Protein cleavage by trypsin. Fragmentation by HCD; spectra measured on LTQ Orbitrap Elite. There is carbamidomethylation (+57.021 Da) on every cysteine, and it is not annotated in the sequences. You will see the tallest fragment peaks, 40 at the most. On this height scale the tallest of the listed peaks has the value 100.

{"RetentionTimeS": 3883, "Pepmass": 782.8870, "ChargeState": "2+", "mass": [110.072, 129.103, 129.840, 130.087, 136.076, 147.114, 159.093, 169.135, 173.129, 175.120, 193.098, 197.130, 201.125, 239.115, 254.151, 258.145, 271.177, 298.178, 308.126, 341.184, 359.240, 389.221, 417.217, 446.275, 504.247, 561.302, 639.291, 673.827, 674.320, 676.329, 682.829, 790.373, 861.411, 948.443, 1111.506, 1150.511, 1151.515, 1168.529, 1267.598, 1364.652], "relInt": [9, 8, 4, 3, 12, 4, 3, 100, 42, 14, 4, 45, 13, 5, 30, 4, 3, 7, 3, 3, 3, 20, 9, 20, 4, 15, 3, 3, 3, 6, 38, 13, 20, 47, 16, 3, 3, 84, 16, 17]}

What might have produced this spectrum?
SIPVGYSANDDSAIR [99%]

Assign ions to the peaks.
m/z 175.120: y1
m/z 359.240: y3
m/z 446.275: y4
m/z 561.302: y5
m/z 676.329: y6
m/z 790.373: y7
m/z 861.411: y8
m/z 948.443: y9
m/z 1111.506: y10
m/z 1168.529: y11
m/z 1267.598: y12
m/z 1364.652: y13
m/z 682.829: y13^2+
m/z 201.125: b2
m/z 298.178: b3
m/z 271.177: y2-17
m/z 1150.511: y11-18
m/z 673.827: y13-18^2+
m/z 674.320: y13-17^2+
m/z 173.129: a2
m/z 169.135: int. PV-28
m/z 197.130: int. PV
m/z 254.151: int. PVG
m/z 308.126: int. GYS
m/z 417.217: int. PVGY
m/z 504.247: int. PVGYS
m/z 136.076: imm(Y)
m/z 1151.515: y11-18 13C

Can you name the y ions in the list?
y1, y3, y4, y5, y6, y7, y8, y9, y10, y11, y12 and y13.

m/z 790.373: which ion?
At m/z 790.373 the ion is y7, which denotes the last 7 residues (NDDSAIR), charge 1+.

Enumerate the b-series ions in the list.
b2 and b3.

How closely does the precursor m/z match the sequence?
The calculated value is m/z 782.8837, and the resulting error is +4.2 ppm.